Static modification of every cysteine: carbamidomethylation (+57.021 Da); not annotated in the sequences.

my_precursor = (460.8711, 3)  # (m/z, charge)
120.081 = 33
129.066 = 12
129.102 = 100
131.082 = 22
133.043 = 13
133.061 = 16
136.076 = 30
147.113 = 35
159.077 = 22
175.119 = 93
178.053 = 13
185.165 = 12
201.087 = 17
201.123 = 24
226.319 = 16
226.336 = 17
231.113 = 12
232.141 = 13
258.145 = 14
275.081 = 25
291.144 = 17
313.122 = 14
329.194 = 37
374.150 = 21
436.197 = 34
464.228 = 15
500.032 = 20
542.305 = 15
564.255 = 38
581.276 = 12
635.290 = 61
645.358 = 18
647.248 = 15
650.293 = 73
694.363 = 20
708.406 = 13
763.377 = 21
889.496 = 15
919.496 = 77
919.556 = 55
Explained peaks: 175.119 [y1 +R], 436.197 [y3 +CT], 564.255 [y4 +Q], 635.290 [y5 +A], 275.081 [b2 +CN], 374.150 [b3 +V], 647.248 [b6 +SEG], 133.043 [a1]
Best candidate: CNVSEGVAQCTR (0.99)
Chemical formula: C52H89N19O21S2
Precursor mass error: -0.5 ppm
Matched intensity: 27%
Measured neutral mass: 1379.591 Da
Stretches of unproven order: C1-N2, S4-G6, C10-T11

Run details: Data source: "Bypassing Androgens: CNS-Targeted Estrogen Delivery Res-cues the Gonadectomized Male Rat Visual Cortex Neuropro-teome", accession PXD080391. The sample was taken from Rattus norvegicus. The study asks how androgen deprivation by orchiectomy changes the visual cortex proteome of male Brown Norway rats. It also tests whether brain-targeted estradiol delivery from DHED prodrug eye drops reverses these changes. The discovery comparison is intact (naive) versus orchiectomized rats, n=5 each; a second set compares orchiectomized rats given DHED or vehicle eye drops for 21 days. Sample conditions: strain: Brown Norway; material: visual cortex; treatment: orchiectomy. Digested with trypsin. Analysis was carried out on Orbitrap Exploris 480.